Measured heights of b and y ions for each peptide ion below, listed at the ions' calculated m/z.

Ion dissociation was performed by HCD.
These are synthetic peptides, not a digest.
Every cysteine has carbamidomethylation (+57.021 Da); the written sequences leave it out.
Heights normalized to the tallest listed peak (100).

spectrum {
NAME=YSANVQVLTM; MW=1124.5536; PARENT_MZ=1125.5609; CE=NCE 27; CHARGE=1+
No.	mz	Abund	ion
1	251.10	22	b2
2	251.11	22	y2
3	364.19	10	y3
4	436.18	39	b4
5	535.25	86	b5
6	591.32	30	y5
7	663.31	81	b6
8	690.39	7	y6
9	762.38	100	b7
10	875.46	50	b8
11	875.47	50	y8
12	976.51	20	b9
}

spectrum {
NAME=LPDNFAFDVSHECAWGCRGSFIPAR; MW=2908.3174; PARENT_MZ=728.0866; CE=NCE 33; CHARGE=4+
No.	mz	Abund	ion
1	175.12	30	y1
2	211.14	22	b2
3	343.21	16	y3
4	440.21	9	b4
5	456.29	3	y4
6	560.79	17	y10(2+)
7	587.28	11	b5
8	601.94	50	y15(3+)
9	630.95	44	y16(3+)
10	653.83	21	y11(2+)
11	658.32	9	b6
12	663.98	35	y17(3+)
13	689.35	20	y12(2+)
14	702.32	26	y18(3+)
15	747.41	9	y7
16	751.34	72	y19(3+)
17	769.36	80	y13(2+)
18	775.02	100	y20(3+)
19	824.04	36	y21(3+)
20	833.88	99	y14(2+)
21	862.06	30	y22(3+)
22	895.39	13	b15(2+)
23	900.40	58	y23(3+)
24	902.41	56	y15(2+)
25	920.41	11	b8
26	932.75	27	y24(3+)
27	945.93	85	y16(2+)
28	995.46	29	y17(2+)
29	1052.98	43	y18(2+)
30	1126.51	43	y19(2+)
31	1162.03	25	y20(2+)
}

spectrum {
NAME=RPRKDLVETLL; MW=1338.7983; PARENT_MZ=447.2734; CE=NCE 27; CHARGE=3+
No.	mz	Abund	ion
1	132.10	43	y1
2	245.19	7	y2
3	327.20	4	b5(2+)
4	383.74	1	b6(2+)
5	433.27	3	b7(2+)
6	497.79	15	b8(2+)
7	548.32	76	b9(2+)
8	574.34	1	y5
9	604.86	100	b10(2+)
}

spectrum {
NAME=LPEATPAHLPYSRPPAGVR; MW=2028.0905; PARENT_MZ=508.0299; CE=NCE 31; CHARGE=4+
No.	mz	Abund	ion
1	175.12	4	y1
2	211.14	3	b2
3	298.68	1	y6(2+)
4	340.19	1	b3
5	367.21	5	y10(3+)
6	404.90	1	y11(3+)
7	409.21	13	b8(2+)
8	411.22	1	b4
9	420.25	2	y8(2+)
10	450.59	4	y12(3+)
11	465.76	1	b9(2+)
12	474.27	1	y13(3+)
13	499.30	1	y5
14	501.78	4	y9(2+)
15	506.62	12	y14(3+)
16	512.27	1	b5
17	540.30	5	y15(3+)
18	550.30	100	y10(2+)
19	563.98	3	y16(3+)
20	596.35	7	y6
21	606.85	17	y11(2+)
22	606.99	4	y17(3+)
23	639.34	7	y18(3+)
24	675.38	7	y12(2+)
25	680.36	4	b7
26	710.89	2	y13(2+)
27	759.42	21	y14(2+)
28	809.94	3	y15(2+)
29	817.42	2	b8
30	845.46	4	y16(2+)
31	909.98	2	y17(2+)
32	1099.60	1	y10
}

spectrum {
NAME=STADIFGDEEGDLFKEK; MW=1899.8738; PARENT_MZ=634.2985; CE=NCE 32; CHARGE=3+
No.	mz	Abund	ion
1	147.11	25	y1
2	189.09	56	b2
3	260.12	4	b3
4	276.16	15	y2
5	375.15	34	b4
6	404.25	23	y3
7	418.73	7	y7(2+)
8	488.24	7	b5
9	547.77	5	y9(2+)
10	551.32	20	y4
11	605.29	6	y10(2+)
12	633.80	45	y11(2+)
13	664.40	18	y5
14	707.33	100	y12(2+)
15	763.87	21	y13(2+)
16	779.43	11	y6
17	821.39	23	y14(2+)
18	836.45	45	y7
19	856.90	34	y15(2+)
20	965.49	17	y8
21	1094.54	16	y9
22	1209.56	10	y10
23	1266.58	39	y11
24	1413.65	18	y12
}

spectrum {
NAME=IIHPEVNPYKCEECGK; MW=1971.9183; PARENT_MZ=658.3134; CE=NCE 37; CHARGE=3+
No.	mz	Abund	ion
1	147.11	15	y1
2	204.13	28	y2
3	247.11	6	y4(2+)
4	364.16	50	y3
5	364.23	100	b3
6	493.21	31	y4
7	585.75	29	y9(2+)
8	590.33	7	b5
9	622.25	26	y5
10	642.77	6	y10(2+)
11	689.40	16	b6
12	692.31	7	y11(2+)
13	756.83	12	y12(2+)
14	782.28	94	y6
15	803.44	61	b7
16	805.35	64	y13(2+)
17	910.38	76	y7
18	1073.44	17	y8
19	1170.49	81	y9
20	1284.53	24	y10
21	1383.60	10	y11
22	1512.65	5	y12
}

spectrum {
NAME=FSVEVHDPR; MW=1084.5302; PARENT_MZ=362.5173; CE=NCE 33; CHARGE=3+
No.	mz	Abund	ion
1	175.12	13	y1
2	235.11	1	b2
3	262.63	4	y4(2+)
4	272.17	100	y2
5	312.17	1	y5(2+)
6	376.69	1	y6(2+)
7	387.20	1	y3
8	426.22	1	y7(2+)
9	524.26	4	y4
10	623.33	4	y5
11	752.37	6	y6
}

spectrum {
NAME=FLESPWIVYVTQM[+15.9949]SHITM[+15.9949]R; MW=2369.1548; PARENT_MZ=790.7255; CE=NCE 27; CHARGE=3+
No.	mz	Abund	ion
1	175.12	12	y1
2	261.16	84	b2
3	390.20	21	b3
4	423.20	13	y3
5	477.23	19	b4
6	536.29	4	y4
7	568.76	7	y9(2+)
8	618.30	6	y10(2+)
9	699.83	26	y11(2+)
10	749.36	41	y12(2+)
11	760.37	12	b6
12	760.38	12	y6
13	805.91	21	y13(2+)
14	898.94	13	y14(2+)
15	907.41	11	y7
16	947.47	100	y15(2+)
17	990.99	63	y16(2+)
18	1035.47	6	y8
19	1055.51	89	y17(2+)
20	1112.05	7	y18(2+)
21	1136.52	14	y9
22	1235.59	5	y10
23	1398.65	15	y11
24	1497.72	11	y12
}

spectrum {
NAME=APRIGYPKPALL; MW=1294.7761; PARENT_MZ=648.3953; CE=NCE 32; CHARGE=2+
No.	mz	Abund	ion
1	132.10	3	y1
2	169.10	33	b2
3	245.19	14	y2
4	316.22	2	y3
5	325.20	5	b3
6	378.21	4	b7(2+)
7	413.28	39	y4
8	438.28	7	b4
9	442.26	3	b8(2+)
10	490.79	15	b9(2+)
11	495.30	5	b5
12	526.31	19	b10(2+)
13	541.37	1	y5
14	582.85	24	b11(2+)
15	612.88	2	y11(2+)
16	638.42	6	y6
17	658.37	57	b6
18	755.42	5	b7
19	858.51	1	y8
20	883.51	100	b8
21	971.59	1	y9
22	1051.60	3	b10
}